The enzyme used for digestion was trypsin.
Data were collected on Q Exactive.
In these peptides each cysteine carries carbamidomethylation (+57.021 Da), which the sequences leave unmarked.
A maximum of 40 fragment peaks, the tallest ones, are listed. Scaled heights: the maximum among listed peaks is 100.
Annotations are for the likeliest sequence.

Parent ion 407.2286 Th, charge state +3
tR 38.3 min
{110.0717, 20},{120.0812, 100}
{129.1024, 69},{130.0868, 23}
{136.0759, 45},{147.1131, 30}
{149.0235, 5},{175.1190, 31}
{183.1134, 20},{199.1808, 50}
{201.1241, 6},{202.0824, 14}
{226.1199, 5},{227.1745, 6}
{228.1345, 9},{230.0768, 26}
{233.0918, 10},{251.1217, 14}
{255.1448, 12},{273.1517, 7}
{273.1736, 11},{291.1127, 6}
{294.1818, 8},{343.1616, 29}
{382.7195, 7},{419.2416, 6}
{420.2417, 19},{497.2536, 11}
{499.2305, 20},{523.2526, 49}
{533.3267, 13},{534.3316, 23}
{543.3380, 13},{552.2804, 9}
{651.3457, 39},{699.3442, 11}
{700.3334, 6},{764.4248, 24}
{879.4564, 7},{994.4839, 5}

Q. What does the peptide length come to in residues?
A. Peptide length = 10 residues.

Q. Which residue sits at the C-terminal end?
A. The residue is lysine (K).

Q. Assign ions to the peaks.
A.
m/z 147.1131: y(1)
m/z 294.1818: y(2)
m/z 523.2526: y(4)
m/z 651.3457: y(5)
m/z 764.4248: y(6)
m/z 382.7195: y(6)^2
m/z 879.4564: y(7)
m/z 497.2536: y(8)^2
m/z 227.1745: b(2)
m/z 129.1024: y(1)-H2O
m/z 130.0868: y(1)-NH3
m/z 199.1808: a(2)
m/z 202.0824: internal-ND-CO
m/z 228.1345: internal-LN
m/z 230.0768: internal-ND
m/z 343.1616: internal-LND
m/z 120.0812: Imm-F

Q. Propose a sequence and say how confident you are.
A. LLNDLKDNFK
Chance of being right: 0.99

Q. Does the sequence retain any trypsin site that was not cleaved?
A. Count: 1. Location: after K6.

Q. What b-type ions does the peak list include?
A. b2.